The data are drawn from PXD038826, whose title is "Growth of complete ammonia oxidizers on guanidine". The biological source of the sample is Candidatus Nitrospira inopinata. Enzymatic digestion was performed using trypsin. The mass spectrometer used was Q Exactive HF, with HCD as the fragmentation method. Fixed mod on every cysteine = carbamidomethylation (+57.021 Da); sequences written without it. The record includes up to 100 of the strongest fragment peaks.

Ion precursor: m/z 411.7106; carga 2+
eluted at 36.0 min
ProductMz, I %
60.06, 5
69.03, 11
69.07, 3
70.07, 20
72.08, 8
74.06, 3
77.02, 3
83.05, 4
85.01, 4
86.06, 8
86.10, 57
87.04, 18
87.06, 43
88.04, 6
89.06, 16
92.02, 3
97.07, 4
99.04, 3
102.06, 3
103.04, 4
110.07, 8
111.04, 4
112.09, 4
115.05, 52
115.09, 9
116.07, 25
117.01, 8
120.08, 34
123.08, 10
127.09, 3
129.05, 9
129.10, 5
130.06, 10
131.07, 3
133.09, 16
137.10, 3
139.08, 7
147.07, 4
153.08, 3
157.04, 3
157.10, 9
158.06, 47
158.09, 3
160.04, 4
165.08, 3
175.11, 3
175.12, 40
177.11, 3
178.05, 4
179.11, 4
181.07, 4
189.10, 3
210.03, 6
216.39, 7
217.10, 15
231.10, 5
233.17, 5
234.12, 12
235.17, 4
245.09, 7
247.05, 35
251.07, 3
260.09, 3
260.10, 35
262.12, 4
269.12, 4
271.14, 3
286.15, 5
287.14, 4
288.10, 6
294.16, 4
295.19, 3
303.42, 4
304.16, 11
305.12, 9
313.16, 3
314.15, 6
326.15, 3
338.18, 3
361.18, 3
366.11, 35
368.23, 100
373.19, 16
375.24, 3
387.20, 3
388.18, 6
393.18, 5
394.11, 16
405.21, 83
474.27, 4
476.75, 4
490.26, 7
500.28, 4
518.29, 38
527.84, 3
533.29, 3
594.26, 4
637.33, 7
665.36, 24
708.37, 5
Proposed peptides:
1) NVFTGER (confidence 85%)
Formula: C35H55N11O12
Mass error: +4.2 ppm
Matched intensity: 14%
Bonds covered: 4 of 6
From protein: Similar to maltooligosyl trehalose synthase treY (treY, A0A0S4KWW6)
Position in protein: 960-966
Precursor neutral mass: 821.407 Da
Labelled peaks: 72.08 [immonium V]; 74.06 [immonium T]; 87.06 [a1]; 102.06 [immonium E]; 112.09 [immonium R-NH3]; 120.08 [immonium F]; 158.09 [y1-NH3]; 175.12 [y1]; 286.15 [y2-H2O]; 287.14 [y2-NH3]; 304.16 [y2]; 361.18 [b3]; 708.37 [y6]